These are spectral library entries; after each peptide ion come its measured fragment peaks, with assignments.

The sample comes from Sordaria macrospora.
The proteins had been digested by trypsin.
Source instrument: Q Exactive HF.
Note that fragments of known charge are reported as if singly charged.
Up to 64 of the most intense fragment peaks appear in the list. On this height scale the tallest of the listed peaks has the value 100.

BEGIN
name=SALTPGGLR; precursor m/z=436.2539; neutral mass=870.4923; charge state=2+
713.437 : 10 [y7]; 630.395 : 1; 600.349 : 17 [y6]; 582.333 : 1 [y6-18]; 578.034 : 1; 556.320 : 5;
499.300 : 100 [y5]; 482.277 : 6 [y5-17]; 432.229 : 1; 402.247 : 10 [y4]; 373.208 : 7 [b4]; 348.214 : 3 [y7-18^2];
345.219 : 1; 342.214 : 1; 328.185 : 1; 325.190 : 1 [int PGGL]; 300.677 : 2 [y6^2]; 297.192 : 1;
291.672 : 2 [y6-18^2]; 288.203 : 1 [y2]; 272.160 : 13 [b3]; 227.139 : 4; 223.015 : 2; 215.140 : 11 [int LT];
212.103 : 1 [int PGG]; 187.145 : 6 [int LT-28]; 175.119 : 8 [y1]; 173.128 : 1; 171.112 : 1 [int GL]; 169.135 : 1;
168.936 : 1; 159.077 : 17 [b2]; 158.092 : 1 [y1-17]; 157.134 : 2; 147.113 : 2; 143.119 : 1 [int GL-28];
136.076 : 3; 131.120 : 1; 131.082 : 18 [a2]; 130.087 : 1; 129.103 : 4; 120.082 : 5;
110.072 : 5; 86.103 : 2; 86.097 : 46 [imm L/I]; 84.082 : 2; 84.045 : 1; 72.082 : 6;
70.066 : 7 [imm P]
END
Estimated probability: 99%

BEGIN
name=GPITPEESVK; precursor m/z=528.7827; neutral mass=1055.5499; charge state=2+
902.483 : 21 [y8]; 789.400 : 68 [y7]; 745.369 : 8; 717.028 : 2; 688.351 : 100 [y6]; 683.382 : 6;
670.342 : 3 [y6-18]; 643.292 : 2; 625.288 : 3; 615.304 : 2; 612.347 : 2; 591.299 : 4 [y5];
544.229 : 2; 542.249 : 3 [int PEESV]; 524.236 : 9; 514.248 : 4; 500.272 : 2 [y9^2]; 462.252 : 12 [y4];
444.252 : 2; 443.176 : 8 [int PEES]; 425.165 : 2; 412.209 : 2; 395.199 : 2 [y7^2]; 369.214 : 16 [b4];
356.146 : 14 [int PEE]; 351.203 : 8 [b4-18]; 344.678 : 3 [y6^2]; 341.217 : 4 [a4]; 333.214 : 12 [y3]; 324.193 : 2;
317.191 : 2; 312.192 : 3 [int PIT]; 268.165 : 12 [b3]; 256.128 : 2; 250.155 : 8 [b3-18]; 242.113 : 3;
240.171 : 17 [a3]; 227.103 : 6 [int PE]; 222.255 : 2; 222.234 : 2; 215.139 : 6 [int IT]; 211.144 : 3 [int PI];
201.125 : 2; 199.181 : 3; 199.107 : 3 [int TP]; 197.129 : 2 [int IT-18]; 187.144 : 4 [int IT-28]; 187.108 : 2 [int SV];
183.149 : 15 [int PI-28]; 175.119 : 6; 156.087 : 2 [b2 iso1]; 155.082 : 94 [b2]; 147.113 : 10 [y1]; 136.076 : 10;
130.086 : 3 [y1-17]; 129.103 : 15 [y1-18]; 127.087 : 60 [a2]; 110.072 : 6; 102.056 : 3 [imm E]; 101.072 : 3;
86.097 : 47 [imm L/I]; 84.081 : 8 [imm K-17]; 84.045 : 6 [imm E-18]; 74.061 : 2 [imm T]
END
Estimated probability: 99%